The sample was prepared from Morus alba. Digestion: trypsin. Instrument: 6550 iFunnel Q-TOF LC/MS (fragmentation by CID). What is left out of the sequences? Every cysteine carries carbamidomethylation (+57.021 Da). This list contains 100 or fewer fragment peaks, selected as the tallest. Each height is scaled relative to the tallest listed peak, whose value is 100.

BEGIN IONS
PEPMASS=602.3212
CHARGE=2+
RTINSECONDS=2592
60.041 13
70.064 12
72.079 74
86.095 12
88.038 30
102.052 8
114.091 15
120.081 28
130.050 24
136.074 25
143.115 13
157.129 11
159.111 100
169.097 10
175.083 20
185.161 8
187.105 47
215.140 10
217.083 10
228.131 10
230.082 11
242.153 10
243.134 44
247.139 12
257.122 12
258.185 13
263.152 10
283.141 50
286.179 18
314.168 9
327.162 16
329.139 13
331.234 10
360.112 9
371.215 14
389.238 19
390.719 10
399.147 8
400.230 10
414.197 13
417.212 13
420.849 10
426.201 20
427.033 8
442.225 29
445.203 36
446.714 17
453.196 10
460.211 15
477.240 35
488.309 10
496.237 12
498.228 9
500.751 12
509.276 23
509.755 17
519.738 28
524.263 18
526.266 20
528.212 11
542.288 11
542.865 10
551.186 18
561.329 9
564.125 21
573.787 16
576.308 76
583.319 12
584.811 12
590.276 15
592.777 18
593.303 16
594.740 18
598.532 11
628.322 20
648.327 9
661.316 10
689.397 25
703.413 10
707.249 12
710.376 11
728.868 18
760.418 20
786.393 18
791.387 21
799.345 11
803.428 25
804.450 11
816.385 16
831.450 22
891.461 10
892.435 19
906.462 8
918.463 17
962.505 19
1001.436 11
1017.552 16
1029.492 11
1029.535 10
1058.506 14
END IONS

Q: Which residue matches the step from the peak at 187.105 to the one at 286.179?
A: gap=99.074; residue=valine (V); residue mass=99.068

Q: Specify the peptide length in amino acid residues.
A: 11 residues.

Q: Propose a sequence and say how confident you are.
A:
- SVVDNLVSNTR, almost certain, 99%

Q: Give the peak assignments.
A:
imm(V)	72.079
imm(L/I)	86.095
imm(D)	88.038
a2+	159.111
b2-H2O+	169.097
b2+	187.105
a3+	258.185
b3+	286.179
y4-NH3+	460.211
y4+	477.240
b5-NH3+	498.228
y9-NH3++	500.751
y9++	509.276
y5+	576.308
b6+	628.322
y6+	689.397
b7-NH3+	710.376
y7+	803.428
y8+	918.463
y9+	1017.552
b10+	1029.535
Looks chimeric with: LEMAGSQVEIK/2 at m/z 602.82, with b2+ 243.134, y3+ 389.238, y4+ 488.309, y7+ 760.418, b8+ 816.385